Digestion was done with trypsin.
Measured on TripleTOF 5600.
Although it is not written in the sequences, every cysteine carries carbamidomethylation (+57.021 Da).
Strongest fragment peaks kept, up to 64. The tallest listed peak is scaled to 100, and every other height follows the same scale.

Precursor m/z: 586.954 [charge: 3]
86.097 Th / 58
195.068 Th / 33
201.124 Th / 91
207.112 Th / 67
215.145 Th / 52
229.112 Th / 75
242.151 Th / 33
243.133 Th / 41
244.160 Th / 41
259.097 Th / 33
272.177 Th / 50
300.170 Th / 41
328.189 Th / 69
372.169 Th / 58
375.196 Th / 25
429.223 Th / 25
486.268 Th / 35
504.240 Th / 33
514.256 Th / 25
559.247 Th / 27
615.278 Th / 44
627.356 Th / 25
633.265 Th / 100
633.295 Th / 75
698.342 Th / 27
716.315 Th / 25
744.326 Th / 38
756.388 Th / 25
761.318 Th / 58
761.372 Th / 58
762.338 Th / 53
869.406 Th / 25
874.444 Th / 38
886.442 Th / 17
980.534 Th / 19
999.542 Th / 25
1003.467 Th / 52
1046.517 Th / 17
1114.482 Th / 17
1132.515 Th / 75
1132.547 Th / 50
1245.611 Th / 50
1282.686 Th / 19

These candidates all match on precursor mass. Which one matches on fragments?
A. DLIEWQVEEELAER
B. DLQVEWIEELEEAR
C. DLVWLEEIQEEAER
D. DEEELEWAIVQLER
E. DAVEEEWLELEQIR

Select C (DLVWLEEIQEEAER).

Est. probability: 99%
Peaks accounted for: {"imm(L/I)": 86.097, "a(2)": 201.124, "internal IQ": 242.151, "internal LE": 243.133, "internal WL-CO": 272.177, "internal WL": 300.170, "b(3)": 328.189, "y(6)-H2O^2": 372.169, "y(3)": 375.196, "y(4)": 504.240, "b(4)": 514.256, "y(5)-H2O": 615.278, "b(5)": 627.356, "y(5)": 633.295, "y(6)-NH3": 744.326, "b(6)": 756.388, "y(7)": 874.444, "y(8)": 1003.467, "y(9)-H2O": 1114.482, "y(9)": 1132.515, "y(10)": 1245.611}